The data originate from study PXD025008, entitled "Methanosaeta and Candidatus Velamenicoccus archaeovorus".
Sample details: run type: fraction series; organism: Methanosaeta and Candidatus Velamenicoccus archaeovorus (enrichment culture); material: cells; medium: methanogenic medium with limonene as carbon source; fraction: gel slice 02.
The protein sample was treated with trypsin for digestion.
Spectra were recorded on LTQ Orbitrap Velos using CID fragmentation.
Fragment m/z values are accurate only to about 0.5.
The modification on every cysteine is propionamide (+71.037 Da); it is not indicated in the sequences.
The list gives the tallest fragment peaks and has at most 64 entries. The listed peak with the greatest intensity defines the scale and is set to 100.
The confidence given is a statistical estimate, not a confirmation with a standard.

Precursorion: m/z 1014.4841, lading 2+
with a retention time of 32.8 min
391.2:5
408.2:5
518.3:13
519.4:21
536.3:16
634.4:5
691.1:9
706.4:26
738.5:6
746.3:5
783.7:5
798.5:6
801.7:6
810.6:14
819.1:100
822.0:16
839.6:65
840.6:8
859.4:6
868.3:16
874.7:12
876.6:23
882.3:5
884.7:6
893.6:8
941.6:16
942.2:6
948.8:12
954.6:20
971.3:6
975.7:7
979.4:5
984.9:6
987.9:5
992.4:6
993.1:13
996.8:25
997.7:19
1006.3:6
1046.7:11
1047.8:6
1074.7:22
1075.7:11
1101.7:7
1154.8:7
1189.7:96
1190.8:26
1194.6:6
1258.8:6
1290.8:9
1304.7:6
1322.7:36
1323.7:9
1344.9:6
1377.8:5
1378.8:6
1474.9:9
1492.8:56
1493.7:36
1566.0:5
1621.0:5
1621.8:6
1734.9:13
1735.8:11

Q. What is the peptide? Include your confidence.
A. IYDASRPATVDTSDQNFK
Est. probability: 0.99

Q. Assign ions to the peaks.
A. y(3) at 408.2; y(4) at 536.3; y(6) at 738.5; y(7) at 839.6; y(8) at 954.6; y(12) at 1322.7; y(14) at 1566.0; y(14)(2+) at 783.7; y(15)(2+) at 819.1; y(16)(2+) at 876.6; b(6) at 706.4; b(8) at 874.7; b(9) at 975.7; b(10) at 1074.7; b(11) at 1189.7; b(12) at 1290.8; b(13) at 1377.8; b(14) at 1492.8; b(15) at 1621.0; b(16) at 1734.9; b(17)(2+) at 941.6; y(4)-17 at 519.4; y(5)-17 at 634.4; y(12)-18 at 1304.7; b(14)-18 at 1474.9; a(10) at 1046.7; y(4)-18 or y(9)-18(2+) at 518.3; y(7) M+1 at 840.6; b(10) M+1 at 1075.7; b(11) M+1 at 1190.8; y(12) M+1 at 1323.7; b(14) M+1 at 1493.7; b(15) M+1 at 1621.8; b(16) M+1 at 1735.8

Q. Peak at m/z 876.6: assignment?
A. The ion y(16)(2+) gives the peak at m/z 876.6; it corresponds to the last 16 residues (DASRPATVDTSDQNFK), charge 2+.

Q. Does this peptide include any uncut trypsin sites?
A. No missed cleavages.